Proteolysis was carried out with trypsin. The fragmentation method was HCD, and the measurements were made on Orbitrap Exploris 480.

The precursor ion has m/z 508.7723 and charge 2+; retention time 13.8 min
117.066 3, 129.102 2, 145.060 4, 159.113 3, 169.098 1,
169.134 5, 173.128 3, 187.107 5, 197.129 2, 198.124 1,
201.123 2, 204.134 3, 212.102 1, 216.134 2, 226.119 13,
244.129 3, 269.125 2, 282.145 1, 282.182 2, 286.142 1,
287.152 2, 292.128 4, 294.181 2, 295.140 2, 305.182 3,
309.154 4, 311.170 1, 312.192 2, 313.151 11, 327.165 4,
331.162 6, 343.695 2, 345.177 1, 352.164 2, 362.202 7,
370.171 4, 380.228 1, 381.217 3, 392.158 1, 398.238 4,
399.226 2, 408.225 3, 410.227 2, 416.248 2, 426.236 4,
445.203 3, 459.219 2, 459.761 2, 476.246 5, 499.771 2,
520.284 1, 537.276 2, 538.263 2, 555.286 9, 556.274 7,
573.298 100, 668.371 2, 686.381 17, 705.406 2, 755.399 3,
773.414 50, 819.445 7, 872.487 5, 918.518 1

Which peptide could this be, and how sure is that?
GSVSLPNGTGK
Probability: 0.99

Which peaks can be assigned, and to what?
m/z 573.298: y6
m/z 773.414: y8
m/z 686.381: y7
m/z 226.119: b3-18
m/z 313.151: b4-18
m/z 555.286: y6-18
m/z 556.274: y6-17
m/z 362.202: y4
m/z 331.162: b4
m/z 187.107: y2-17
m/z 476.246: y5
m/z 872.487: y9
m/z 145.060: b2
m/z 370.171: internal PNGT
m/z 426.236: b5-18
m/z 755.399: y8-18
m/z 244.129: b3
m/z 204.134: y2
m/z 173.128: internal SL-28
m/z 305.182: y3
m/z 117.066: a2
m/z 287.152: y6^2
m/z 343.695: y7^2
m/z 499.771: precursor-18^2
m/z 668.371: y7-18
m/z 129.102: y1-18
m/z 269.125: internal PNG
m/z 201.123: internal SL
m/z 216.134: a3
m/z 459.219: y5-17
m/z 345.177: y4-17
m/z 212.102: internal PN

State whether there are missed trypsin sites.
Count: 0.